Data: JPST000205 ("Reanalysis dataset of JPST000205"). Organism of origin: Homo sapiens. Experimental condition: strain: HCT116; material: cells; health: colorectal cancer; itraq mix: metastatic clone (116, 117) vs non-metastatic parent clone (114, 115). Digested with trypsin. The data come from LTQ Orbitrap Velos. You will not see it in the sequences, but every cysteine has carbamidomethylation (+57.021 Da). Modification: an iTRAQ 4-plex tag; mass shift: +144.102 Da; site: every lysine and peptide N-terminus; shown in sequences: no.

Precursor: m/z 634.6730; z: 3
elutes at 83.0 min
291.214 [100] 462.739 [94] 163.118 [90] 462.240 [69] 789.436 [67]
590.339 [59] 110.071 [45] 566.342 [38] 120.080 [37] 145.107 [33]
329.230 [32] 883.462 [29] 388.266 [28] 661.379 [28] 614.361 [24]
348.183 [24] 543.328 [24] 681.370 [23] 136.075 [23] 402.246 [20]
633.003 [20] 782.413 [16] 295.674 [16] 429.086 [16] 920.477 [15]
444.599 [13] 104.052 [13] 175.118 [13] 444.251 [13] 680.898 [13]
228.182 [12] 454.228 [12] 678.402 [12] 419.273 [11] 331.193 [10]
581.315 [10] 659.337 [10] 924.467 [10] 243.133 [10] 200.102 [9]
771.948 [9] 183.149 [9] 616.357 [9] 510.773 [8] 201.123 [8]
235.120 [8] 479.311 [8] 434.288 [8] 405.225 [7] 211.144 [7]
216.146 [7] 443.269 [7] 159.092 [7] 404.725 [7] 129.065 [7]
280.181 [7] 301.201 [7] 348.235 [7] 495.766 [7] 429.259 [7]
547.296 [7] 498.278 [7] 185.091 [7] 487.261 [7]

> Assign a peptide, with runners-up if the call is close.
FGIQAQMVTTDFQK
Probability: 99%

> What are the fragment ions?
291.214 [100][y1] 462.739 [94][?] 163.118 [90][?] 462.240 [69][?] 789.436 [67][b6]
590.339 [59][b4] 110.071 [45][?] 566.342 [38][y3] 120.080 [37][imm F] 145.107 [33][cleaved tag]
329.230 [32][?] 883.462 [29][y6] 388.266 [28][?] 661.379 [28][b5] 614.361 [24][?]
348.183 [24][?] 543.328 [24][?] 681.370 [23][y4] 136.075 [23][?] 402.246 [20][y2-17]
633.003 [20][?] 782.413 [16][y5] 295.674 [16][?] 429.086 [16][?] 920.477 [15][b7]
444.599 [13][?] 104.052 [13][imm M] 175.118 [13][?] 444.251 [13][?] 680.898 [13][?]
228.182 [12][?] 454.228 [12][?] 678.402 [12][?] 419.273 [11][y2] 331.193 [10][?]
581.315 [10][?] 659.337 [10][?] 924.467 [10][?] 243.133 [10][?] 200.102 [9][?]
771.948 [9][?] 183.149 [9][?] 616.357 [9][?] 510.773 [8][?] 201.123 [8][?]
235.120 [8][?] 479.311 [8][?] 434.288 [8][a3] 405.225 [7][?] 211.144 [7][?]
216.146 [7][?] 443.269 [7][?] 159.092 [7][?] 404.725 [7][?] 129.065 [7][?]
280.181 [7][?] 301.201 [7][?] 348.235 [7][?] 495.766 [7][?] 429.259 [7][?]
547.296 [7][?] 498.278 [7][?] 185.091 [7][?] 487.261 [7][?]

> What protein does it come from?
Proteasome subunit beta type-3 (PSMB3, P49720), residues 28 to 41.

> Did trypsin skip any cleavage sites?
Missed sites: 0.

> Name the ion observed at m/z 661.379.
Ion b5 is the peak at m/z 661.379: the first 5 residues (FGIQA), charge 1+.

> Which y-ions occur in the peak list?
y1, y2, y3, y4, y5 and y6.